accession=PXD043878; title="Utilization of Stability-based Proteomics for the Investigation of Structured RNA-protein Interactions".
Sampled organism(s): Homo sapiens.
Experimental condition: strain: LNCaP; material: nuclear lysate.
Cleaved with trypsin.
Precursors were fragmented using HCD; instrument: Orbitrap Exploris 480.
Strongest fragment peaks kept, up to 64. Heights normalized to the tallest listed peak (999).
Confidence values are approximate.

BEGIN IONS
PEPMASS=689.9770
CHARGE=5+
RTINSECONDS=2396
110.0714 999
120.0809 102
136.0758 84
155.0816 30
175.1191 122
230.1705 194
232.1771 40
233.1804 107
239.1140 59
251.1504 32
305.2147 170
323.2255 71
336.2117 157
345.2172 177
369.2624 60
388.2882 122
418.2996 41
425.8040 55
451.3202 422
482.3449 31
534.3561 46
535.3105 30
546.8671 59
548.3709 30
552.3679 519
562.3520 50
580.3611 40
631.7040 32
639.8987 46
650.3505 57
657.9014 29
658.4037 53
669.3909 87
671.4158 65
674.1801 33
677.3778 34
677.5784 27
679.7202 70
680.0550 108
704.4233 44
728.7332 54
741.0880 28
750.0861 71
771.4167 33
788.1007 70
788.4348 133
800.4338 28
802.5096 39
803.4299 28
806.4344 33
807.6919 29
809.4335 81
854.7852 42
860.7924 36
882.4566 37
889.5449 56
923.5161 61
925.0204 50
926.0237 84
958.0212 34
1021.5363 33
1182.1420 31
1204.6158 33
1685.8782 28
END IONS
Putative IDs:
* [TMTpro]-K[TMTpro]LLEGEESRLESGMQNM[Oxidation]SIHTK[TMTpro] (0.50)
* [TMTpro]-K[TMTpro]LLEGEESRLESGM[Oxidation]QNMSIHTK[TMTpro] (0.50)
Protein match: Keratin, type II cytoskeletal 8 (KRT8, P05787); Location: 393-414; Observed mass: 3444.849 Da
Peaks accounted for (top candidate): 451.3202 = y1 | 552.3679 = y2 | 345.2172 = y3++ | 802.5096 = y4 | 889.5449 = y5 | 369.2624 = b1++ | 425.8040 = b2++ | 482.3449 = b3++ | 546.8671 = b4++ | 639.8987 = b6++ | 704.4233 = b7++ | 631.7040 = b11+++ | 679.7202 = b13+++ | 534.3561 = y2-H2O | 671.4158 = y3-H2O | 336.2117 = y3-H2O++ | 239.1140 = internal-HT | 251.1504 = internal-IH | 110.0714 = imm H | 305.2147 = intact tag | 680.0550 = b13+++ M+1